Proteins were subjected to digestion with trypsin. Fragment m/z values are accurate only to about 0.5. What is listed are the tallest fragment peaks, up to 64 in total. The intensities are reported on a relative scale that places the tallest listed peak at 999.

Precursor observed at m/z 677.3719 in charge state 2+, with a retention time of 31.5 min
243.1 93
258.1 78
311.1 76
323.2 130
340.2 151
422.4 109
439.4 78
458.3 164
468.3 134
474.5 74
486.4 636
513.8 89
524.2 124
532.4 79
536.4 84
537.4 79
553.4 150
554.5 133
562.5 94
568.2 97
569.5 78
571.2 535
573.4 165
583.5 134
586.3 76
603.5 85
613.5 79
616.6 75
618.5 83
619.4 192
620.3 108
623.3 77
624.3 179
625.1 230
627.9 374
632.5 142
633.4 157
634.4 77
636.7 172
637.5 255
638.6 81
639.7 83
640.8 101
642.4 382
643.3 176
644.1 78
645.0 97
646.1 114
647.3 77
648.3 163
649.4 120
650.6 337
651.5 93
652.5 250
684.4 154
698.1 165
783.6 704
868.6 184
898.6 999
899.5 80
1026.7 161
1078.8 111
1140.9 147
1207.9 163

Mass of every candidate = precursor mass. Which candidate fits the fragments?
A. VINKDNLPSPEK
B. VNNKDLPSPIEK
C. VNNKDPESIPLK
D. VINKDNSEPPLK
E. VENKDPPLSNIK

Option B. Ion types: b and y; matched: 7 for A, 13 for B, 8 for C, 7 for D and 3 for E.

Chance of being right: 0.99
Annotated peaks: y8+ 898.6; y7+ 783.6; y4+ 486.4; y10++ or b5+ 571.2; y11++ 627.9; y6-H2O+ 652.5; b8+ 868.6; y5+ 573.4; y9+ 1026.7; b6+ 684.4; b5-H2O+ 553.4; y4-H2O+ 468.3; b10+ 1078.8; y9++ 513.8; y8+ iso1 899.5; b4-NH3+ 439.4; y2-H2O+ 258.1; b3-NH3+ 311.1